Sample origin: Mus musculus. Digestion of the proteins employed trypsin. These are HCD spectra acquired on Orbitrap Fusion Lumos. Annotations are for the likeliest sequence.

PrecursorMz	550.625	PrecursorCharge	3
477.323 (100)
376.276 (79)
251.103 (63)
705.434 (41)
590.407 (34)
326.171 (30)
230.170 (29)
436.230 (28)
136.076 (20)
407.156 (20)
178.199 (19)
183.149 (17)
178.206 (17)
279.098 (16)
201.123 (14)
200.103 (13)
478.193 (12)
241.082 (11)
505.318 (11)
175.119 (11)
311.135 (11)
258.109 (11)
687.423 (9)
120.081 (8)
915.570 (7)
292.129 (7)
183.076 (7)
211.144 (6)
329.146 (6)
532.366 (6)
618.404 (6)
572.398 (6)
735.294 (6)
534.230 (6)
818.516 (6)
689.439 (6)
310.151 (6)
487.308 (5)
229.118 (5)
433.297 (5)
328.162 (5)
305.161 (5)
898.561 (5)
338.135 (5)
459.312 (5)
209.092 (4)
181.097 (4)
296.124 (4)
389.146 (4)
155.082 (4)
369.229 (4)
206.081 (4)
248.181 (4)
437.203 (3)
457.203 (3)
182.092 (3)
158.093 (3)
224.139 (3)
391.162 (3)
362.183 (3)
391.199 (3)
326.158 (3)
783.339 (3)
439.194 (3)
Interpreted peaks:
  376.276 y1 +K(+229.16)
  477.323 y2 +T
  590.407 y3 +L
  705.434 y4 +D
  818.516 y5 +L
  915.570 y6 +P
  279.098 b2 +DY
  407.156 b3 +Q
  478.193 b4 +A
  735.294 b6 +QE
  459.312 y2-H2O
  572.398 y3-H2O
  687.423 y4-H2O
  389.146 b3-H2O
  251.103 a2
  183.149 internal-PL-CO
  200.103 internal-QA
  201.123 internal-LD-CO
  211.144 internal-PL
  229.118 internal-LD
  258.109 internal-QE
  292.129 internal-YQ
  311.135 internal-AQE-H2O
  326.171 internal-PLD
  328.162 internal-QAQ
  329.146 internal-AQE
  457.203 internal-QAQE
  136.076 immonium Y
  230.170 tag ion
Top candidate: DYQAQEPLDLTK(+229.16)
Reliability: very strong, 99%
Other possibilities: none in contention
PTMs: a TMT 6/10/11-plex tag on K12; Chemical formula: C70[13C]4H117N16[15N]O25; Calculated mass: 1648.8511 Da; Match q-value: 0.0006; Source protein: Cordon-bleu protein-like 1 (Cobll1, Q3UMF0); Residues: 236-247; Observed mass: 1648.853 Da; Order not fixed by the main ion series: D1-Y2, Q5-E6